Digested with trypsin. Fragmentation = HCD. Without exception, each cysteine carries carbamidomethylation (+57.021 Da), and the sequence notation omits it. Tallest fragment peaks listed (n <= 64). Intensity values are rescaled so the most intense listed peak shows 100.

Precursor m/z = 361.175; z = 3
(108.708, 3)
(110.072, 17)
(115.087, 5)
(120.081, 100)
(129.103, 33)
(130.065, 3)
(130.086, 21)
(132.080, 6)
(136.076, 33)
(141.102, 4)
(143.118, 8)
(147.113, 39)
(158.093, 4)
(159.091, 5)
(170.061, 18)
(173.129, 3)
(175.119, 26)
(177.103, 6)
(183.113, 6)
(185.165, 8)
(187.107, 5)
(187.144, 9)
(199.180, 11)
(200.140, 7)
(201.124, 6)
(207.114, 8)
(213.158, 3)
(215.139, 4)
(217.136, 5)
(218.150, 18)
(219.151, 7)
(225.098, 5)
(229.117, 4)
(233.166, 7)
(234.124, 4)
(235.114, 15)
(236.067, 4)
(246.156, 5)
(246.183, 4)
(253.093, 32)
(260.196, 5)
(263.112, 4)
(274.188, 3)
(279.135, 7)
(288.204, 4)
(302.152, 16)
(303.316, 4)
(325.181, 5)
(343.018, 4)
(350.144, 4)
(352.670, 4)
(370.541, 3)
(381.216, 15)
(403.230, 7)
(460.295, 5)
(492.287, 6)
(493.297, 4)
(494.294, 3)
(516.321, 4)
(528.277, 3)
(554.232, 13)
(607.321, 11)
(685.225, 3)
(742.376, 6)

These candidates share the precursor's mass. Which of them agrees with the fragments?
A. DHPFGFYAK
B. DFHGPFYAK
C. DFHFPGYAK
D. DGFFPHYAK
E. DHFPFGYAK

Best fit: A

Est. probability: 0.99
Peak annotations: 120.081 imm(F) | 147.113 y1 | 129.103 y1-H2O | 136.076 imm(Y) | 253.093 b2 | 130.086 y1-NH3 | 218.150 y2 | 110.072 imm(H) | 302.152 internal PFG | 381.216 y3 | 554.232 b5 | 200.140 y2-H2O | 201.124 y2-NH3 | 225.098 a2 | 350.144 b3 | 528.277 y4